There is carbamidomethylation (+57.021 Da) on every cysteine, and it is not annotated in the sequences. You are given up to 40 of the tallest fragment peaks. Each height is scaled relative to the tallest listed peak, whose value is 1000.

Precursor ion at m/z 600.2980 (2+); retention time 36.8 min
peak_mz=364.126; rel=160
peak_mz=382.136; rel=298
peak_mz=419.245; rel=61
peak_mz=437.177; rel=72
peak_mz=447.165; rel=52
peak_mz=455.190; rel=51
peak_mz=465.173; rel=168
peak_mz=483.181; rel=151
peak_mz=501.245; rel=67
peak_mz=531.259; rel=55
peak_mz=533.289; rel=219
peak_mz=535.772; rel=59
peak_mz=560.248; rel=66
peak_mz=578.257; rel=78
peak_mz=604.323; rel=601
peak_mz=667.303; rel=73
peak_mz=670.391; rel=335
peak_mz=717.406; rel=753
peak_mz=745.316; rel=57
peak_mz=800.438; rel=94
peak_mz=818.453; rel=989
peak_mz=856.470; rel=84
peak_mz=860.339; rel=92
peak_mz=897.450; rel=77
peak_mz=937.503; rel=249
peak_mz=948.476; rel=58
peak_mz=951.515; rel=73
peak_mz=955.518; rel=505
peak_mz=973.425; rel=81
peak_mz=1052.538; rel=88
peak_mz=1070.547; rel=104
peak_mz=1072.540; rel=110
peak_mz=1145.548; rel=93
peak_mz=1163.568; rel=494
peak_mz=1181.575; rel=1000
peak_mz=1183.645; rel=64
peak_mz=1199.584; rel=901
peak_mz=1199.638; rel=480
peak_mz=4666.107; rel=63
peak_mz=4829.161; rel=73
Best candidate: EDHTLANMLR (confident)
Modifications: none | Chemical formula: C49H82N16O17S | Theoretical neutral mass: 1198.5765 Da | Precursor mass error: +4.2 ppm | Matched intensity: 61% | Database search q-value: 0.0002 | Observed mass: 1198.581 Da | Order not fixed by the main ion series: M8-R10
Peak assignments:
* 818.453 = y7
* 1199.584 = prec
* 717.406 = y6
* 604.323 = y5
* 955.518 = y8
* 382.136 = b3
* 937.503 = y8-H2O
* 533.289 = y4
* 465.173 = b4-H2O
* 364.126 = b3-H2O
* 483.181 = b4
* 1070.547 = y9
* 800.438 = y7-H2O
* 1052.538 = y9-H2O
* 578.257 = b5-H2O
* 667.303 = b6
* 419.245 = y3
* 535.772 = y9++
* 455.190 = a4

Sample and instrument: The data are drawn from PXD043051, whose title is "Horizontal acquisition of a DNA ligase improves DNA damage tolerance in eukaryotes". Derived from Adineta vaga. Recorded for this sample: material: whole animal soluble protein extract. enzyme=trypsin. Mass spectrometer used: timsTOF Pro.